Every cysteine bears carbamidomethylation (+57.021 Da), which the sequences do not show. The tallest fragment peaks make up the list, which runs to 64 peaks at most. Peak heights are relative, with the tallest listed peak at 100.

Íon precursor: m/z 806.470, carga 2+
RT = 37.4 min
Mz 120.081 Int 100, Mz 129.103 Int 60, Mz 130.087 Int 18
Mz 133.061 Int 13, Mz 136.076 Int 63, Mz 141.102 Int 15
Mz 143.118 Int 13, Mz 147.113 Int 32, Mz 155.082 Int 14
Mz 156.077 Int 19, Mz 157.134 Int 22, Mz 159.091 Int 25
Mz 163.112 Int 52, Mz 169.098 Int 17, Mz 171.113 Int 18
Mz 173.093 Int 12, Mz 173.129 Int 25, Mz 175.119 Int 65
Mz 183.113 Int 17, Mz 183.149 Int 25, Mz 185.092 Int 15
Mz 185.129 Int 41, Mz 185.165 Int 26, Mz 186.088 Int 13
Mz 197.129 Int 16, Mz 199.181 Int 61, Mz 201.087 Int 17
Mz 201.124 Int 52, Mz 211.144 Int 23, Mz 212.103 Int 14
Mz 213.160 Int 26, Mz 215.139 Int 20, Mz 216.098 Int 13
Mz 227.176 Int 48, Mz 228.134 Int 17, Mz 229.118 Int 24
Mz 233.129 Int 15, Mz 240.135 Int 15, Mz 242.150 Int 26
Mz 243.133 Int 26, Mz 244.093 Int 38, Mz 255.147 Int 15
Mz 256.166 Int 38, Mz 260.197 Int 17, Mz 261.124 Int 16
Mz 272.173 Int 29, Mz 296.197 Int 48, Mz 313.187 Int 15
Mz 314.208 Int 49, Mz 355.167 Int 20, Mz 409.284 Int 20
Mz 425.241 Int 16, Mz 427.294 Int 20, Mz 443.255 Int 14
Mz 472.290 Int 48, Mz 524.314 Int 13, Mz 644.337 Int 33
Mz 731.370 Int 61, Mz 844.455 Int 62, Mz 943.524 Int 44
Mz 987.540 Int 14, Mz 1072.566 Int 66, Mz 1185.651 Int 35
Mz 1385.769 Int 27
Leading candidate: LISLLEVLSGDSLPR (near certain)
Modified residues: none; Chemical formula: C72H126N18O23; Calculated mass: 1610.9243 Da; Cleavages seen: 11 of 14; Protein match: Plectin (PLEC, Q15149); Position in protein: 213-227; Taxon: Homo sapiens; Cleavage: one end was not made by the enzyme; Order taken from the database: G10-D11, S12-L13
Peak annotations: 175.119 y1, 199.181 a2, 227.176 b2, 255.147 y2-NH3, 272.173 y2, 296.197 b3-H2O, 314.208 b3, 409.284 b4-H2O, 427.294 b4, 443.255 internal SLLE, 472.290 y4, 644.337 y6, 731.370 y7, 844.455 y8, 943.524 y9, 1072.566 y10, 1185.651 y11, 1385.769 y13

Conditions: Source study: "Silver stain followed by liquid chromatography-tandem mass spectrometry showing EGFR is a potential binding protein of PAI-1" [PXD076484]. Species sampled: Homo sapiens. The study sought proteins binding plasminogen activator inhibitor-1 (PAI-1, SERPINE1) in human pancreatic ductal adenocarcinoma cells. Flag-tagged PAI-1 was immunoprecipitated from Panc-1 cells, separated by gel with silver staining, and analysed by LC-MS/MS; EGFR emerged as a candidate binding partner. Recorded for this sample: strain: Panc-1; material: pancreatic ductal adenocarcinoma cells; treatment: pull-down with bait Flag-PAI-1; extract: anti-Flag immunoprecipitate. Digestion of the proteins employed trypsin. Fragmentation by HCD; spectra measured on Q Exactive Plus.